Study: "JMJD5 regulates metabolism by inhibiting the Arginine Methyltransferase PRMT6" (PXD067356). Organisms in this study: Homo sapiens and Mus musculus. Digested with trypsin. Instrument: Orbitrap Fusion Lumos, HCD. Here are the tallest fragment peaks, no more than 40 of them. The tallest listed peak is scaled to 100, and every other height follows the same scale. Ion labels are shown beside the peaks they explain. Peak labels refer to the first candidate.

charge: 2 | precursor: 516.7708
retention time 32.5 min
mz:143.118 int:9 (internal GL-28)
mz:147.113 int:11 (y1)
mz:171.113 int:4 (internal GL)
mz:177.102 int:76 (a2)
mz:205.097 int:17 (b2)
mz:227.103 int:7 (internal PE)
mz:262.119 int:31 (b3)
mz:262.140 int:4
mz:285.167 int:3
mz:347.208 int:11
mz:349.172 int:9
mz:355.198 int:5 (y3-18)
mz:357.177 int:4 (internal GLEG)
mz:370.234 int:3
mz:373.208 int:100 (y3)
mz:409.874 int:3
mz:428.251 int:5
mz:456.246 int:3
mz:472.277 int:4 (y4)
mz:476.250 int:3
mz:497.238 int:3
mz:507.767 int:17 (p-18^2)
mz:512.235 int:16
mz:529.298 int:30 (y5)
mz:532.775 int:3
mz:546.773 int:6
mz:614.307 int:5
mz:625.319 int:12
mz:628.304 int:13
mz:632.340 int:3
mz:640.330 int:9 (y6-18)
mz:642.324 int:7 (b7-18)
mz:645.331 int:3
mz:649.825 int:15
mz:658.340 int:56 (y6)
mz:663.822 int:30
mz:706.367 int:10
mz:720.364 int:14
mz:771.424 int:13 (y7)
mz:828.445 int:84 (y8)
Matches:
1) GFGLEGVPEK, 99%
PTMs: none | Elemental formula: C47H73N11O15 | Precursor error: -1.7 ppm | Bonds covered: 7 of 9 | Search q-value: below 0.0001 | Measured neutral mass: 1031.527 Da | Order taken from the database: G1-F2, P8-E9